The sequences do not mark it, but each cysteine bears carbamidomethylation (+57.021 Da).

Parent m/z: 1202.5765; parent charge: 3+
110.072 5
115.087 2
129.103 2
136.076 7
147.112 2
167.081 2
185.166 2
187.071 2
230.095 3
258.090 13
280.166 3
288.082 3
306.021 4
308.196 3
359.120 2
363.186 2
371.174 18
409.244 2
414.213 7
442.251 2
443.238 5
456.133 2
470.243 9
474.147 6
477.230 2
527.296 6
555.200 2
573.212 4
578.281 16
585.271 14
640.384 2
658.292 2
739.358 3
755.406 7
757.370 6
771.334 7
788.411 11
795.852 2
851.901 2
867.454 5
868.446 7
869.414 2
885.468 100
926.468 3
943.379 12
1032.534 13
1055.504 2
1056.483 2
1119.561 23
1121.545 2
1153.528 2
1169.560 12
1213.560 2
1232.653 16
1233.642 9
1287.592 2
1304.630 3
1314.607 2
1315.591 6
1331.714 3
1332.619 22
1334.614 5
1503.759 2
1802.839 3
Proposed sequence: YLHLLDGNENYPCLVDADGDVISFPPITNSEK
Assignment confidence: 0.99
Modified residues: only the fixed ones
Formula: C160H241N39O54S
Calculated monoisotopic mass: 3604.7032 Da
Precursor mass error: +1.2 ppm
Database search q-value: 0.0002
From protein: Leucine-rich repeat-containing protein 47 (LRRC47, Q8N1G4)
Residues: 438-469
Neutral mass: 3604.708 Da
Order not fixed by the main ion series: Y1-H3, G7-N8, P12-L14, V15-D18, G19-D20, P26-I27, S30-E31
Ion assignments: 110.07 is immonium H | 129.10 is y(1)-H2O | 136.08 is immonium Y | 147.11 is y(1) | 187.07 is internal-DA | 230.10 is internal-PC-CO | 258.09 is internal-PC | 288.08 is internal-DGD | 308.20 is internal-PPI | 359.12 is internal-DADG | 363.19 is y(3) | 371.17 is internal-PCL | 409.24 is internal-PPIT | 414.21 is b(3) | 443.24 is y(8)²⁺ | 470.24 is internal-PCLV | 477.23 is y(4) | 527.30 is b(4) | 578.28 is y(5) | 585.27 is internal-PCLVD | 640.38 is b(5) | 658.29 is b(11)-NH3²⁺ | 755.41 is b(6) | 788.41 is y(7) | 851.90 is b(14)²⁺ | 867.45 is y(8)-H2O | 868.45 is y(8)-NH3 | 885.47 is y(8) | 926.47 is b(8) | 1032.53 is y(9) | 1055.50 is b(9) | 1119.56 is y(10) | 1169.56 is b(10) | 1232.65 is y(11) | 1287.59 is b(23)²⁺ | 1304.63 is a(11) | 1314.61 is b(11)-H2O | 1315.59 is b(11)-NH3 | 1331.71 is y(12) | 1332.62 is b(11) | 1503.76 is y(14)

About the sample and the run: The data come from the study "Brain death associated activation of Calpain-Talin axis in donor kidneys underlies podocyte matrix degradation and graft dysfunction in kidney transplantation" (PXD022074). This one is from Homo sapiens. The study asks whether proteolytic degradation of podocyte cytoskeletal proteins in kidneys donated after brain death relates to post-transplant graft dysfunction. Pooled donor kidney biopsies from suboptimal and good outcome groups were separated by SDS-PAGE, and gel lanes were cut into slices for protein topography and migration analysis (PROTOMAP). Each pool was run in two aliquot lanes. Sample details: run type: fraction series; material: kidney cortex biopsy, pooled; fraction: gel slice 11. The digest was prepared with trypsin. Data were collected on Q Exactive HF.